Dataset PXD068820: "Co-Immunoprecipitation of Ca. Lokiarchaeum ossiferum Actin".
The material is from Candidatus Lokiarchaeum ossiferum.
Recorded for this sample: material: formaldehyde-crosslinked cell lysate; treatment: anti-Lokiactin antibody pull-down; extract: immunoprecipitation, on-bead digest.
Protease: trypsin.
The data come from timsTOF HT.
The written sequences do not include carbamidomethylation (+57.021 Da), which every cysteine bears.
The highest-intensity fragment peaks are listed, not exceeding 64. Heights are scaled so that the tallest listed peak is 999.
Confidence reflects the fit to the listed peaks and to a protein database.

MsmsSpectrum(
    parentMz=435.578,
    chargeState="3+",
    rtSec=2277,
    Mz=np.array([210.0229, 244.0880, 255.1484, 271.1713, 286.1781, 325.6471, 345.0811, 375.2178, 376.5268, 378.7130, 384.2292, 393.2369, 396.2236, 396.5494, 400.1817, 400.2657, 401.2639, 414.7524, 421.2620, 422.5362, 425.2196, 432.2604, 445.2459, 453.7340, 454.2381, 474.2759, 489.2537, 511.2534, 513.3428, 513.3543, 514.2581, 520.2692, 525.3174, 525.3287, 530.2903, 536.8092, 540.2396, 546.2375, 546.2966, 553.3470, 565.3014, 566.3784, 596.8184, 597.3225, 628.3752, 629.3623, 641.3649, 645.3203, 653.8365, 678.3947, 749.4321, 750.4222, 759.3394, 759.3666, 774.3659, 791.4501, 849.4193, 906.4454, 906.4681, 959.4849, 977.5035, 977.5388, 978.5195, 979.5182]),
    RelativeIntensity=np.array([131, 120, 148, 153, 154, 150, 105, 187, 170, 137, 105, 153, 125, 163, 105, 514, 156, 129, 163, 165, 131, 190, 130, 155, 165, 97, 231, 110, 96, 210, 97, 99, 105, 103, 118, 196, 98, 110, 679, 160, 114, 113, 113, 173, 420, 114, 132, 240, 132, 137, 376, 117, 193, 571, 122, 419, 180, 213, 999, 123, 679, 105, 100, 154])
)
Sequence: LTLADYDLPRK
P(correct): 99%
Competing matches: none
Modifications: none; Theoretical neutral mass: 1303.7136 Da; Matched intensity: 34%; Backbone bonds with an ion: 6 of 10; Neutral mass: 1303.712 Da; Residues whose order the peaks leave open: L1-L3, P9-K11
Identified fragments:
y3: 400.2657
y4: 513.3543
y5: 628.3752
y6: 791.4501
y6^2: 396.2236
y7: 906.4681
y7^2: 453.7340
y8: 977.5035
y8^2: 489.2537
y8-H2O: 959.4849
b7-H2O: 774.3659
internal-TLA: 286.1781
y7^2+i: 454.2381